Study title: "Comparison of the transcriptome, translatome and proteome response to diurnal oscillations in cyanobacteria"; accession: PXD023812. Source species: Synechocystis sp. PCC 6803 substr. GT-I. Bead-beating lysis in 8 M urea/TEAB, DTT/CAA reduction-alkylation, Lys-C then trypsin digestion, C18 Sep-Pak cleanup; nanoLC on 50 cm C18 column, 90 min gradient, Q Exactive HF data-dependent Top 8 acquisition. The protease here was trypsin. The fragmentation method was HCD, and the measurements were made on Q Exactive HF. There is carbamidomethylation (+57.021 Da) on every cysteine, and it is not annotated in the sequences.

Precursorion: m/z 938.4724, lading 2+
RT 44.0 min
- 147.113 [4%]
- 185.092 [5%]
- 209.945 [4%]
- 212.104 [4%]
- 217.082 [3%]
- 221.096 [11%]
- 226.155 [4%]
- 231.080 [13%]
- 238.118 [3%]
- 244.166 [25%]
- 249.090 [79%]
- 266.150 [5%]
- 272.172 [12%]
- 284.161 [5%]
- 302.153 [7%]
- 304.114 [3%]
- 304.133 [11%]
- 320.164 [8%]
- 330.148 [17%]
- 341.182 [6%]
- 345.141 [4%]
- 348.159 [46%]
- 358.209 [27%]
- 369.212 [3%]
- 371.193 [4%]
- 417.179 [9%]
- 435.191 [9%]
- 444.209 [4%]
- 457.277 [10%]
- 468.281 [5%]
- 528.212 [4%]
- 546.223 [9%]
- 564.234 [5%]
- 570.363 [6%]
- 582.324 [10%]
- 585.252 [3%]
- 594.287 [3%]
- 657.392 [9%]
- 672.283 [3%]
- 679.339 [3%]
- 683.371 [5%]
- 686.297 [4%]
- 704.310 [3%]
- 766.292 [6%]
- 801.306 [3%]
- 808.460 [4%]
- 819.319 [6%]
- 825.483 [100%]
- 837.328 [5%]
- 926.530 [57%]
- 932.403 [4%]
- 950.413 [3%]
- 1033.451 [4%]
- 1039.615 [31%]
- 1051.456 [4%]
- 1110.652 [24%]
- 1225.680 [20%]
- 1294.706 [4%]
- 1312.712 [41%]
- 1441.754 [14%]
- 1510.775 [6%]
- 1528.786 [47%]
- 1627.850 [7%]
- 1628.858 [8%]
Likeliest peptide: M[Oxidation]TVSESDALTPASLVNPK 99%
Modified residues: oxidation on M1
Formula: C79H134N20O30S
Share of listed intensity explained: 90%
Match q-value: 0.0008
Protein's organism: Synechocystis sp.
Matched peaks: 825.483: y8, 249.090: b2, 926.530: y9, 1528.786: y15, 348.159: b3, 1312.712: y13, 1039.615: y10, 358.209: y3, 244.166: y2, 1110.652: y11, 1225.680: y12, 330.148: b3-H2O, 1441.754: y14, 231.080: b2-H2O, 221.096: a2, 582.324: int. PASLVN, 457.277: y4, 417.179: b4-H2O, 546.223: b5-H2O, 657.392: y6, 435.191: b4, 320.164: a3, 1628.858: y16 iso1, 1627.850: y16, 341.182: y3-NH3, 819.319: b8-H2O, 766.292: b7, 570.363: y5, 1510.775: y15-H2O, 837.328: b8, 468.281: int. PASLV, 185.092: b2-CH4SO, 284.161: b3-CH4SO, 564.234: b5, 147.113: y1, 932.403: b9-H2O, 1033.451: b10-H2O, 1051.456: b10, 808.460: y8-NH3, 212.104: int. NP, 371.193: b4-CH4SO, 1294.706: y13-H2O, 226.155: y2-H2O, 217.082: int. SE, 369.212: int. PASL, 950.413: b9, 304.114: int. SES